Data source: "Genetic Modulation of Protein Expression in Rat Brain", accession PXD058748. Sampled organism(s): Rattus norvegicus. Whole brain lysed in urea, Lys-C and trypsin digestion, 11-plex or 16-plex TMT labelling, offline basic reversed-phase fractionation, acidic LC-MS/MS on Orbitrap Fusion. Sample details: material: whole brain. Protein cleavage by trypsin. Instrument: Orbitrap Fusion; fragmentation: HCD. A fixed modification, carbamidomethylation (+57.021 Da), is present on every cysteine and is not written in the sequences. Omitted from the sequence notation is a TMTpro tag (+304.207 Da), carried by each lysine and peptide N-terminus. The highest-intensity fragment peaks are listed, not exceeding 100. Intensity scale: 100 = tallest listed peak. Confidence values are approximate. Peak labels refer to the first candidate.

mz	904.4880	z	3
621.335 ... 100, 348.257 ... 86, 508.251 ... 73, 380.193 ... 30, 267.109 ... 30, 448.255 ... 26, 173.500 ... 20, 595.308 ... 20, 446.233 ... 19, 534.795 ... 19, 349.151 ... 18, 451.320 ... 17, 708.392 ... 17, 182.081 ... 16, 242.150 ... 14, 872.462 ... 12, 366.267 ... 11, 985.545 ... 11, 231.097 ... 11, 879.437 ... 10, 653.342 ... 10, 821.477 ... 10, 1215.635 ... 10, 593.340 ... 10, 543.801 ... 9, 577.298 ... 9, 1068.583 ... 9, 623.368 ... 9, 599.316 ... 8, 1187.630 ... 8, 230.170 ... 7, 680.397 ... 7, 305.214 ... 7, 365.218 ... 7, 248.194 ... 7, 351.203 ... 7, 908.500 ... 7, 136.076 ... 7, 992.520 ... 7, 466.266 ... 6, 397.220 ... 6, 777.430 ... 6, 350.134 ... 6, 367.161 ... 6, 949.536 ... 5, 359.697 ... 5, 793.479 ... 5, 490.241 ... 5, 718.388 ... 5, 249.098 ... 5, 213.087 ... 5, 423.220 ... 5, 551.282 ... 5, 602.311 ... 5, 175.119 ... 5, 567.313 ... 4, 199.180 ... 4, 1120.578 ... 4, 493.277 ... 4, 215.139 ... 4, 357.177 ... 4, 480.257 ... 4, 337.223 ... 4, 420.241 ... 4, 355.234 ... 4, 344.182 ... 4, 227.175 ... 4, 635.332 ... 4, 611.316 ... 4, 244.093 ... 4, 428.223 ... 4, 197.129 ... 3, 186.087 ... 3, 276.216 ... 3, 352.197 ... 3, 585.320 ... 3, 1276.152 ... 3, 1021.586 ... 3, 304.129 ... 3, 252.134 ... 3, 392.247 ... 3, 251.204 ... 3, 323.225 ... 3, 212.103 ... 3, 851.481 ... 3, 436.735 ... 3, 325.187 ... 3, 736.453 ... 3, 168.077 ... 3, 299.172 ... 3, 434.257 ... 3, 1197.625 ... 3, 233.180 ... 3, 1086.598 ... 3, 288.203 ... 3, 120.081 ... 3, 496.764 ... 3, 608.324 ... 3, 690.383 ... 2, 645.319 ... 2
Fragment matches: 305.214 (tag ion), 392.247 (b1), 451.320 (y1), 623.368 (y3), 635.332 (b4-H2O), 653.342 (b4), 736.453 (y4), 851.481 (y5), 879.437 (b6), 908.500 (y6), 992.520 (b7), 1021.586 (y7), 1120.578 (b8)
Peptide call: SSSSPELQTLQDILGDLGDK
Match confidence: very likely
Next best: none in contention
Modifications: only the fixed ones | Elemental formula: C104[13C]14H197N25[15N]4O42 | Calculated monoisotopic mass: 2710.4522 Da | Error: -3.7 ppm | Explained intensity: 9% | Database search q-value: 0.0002 | From protein: Tuberin (Tsc2, P49816) | Residues: 1387-1406 | Observed mass: 2710.442 Da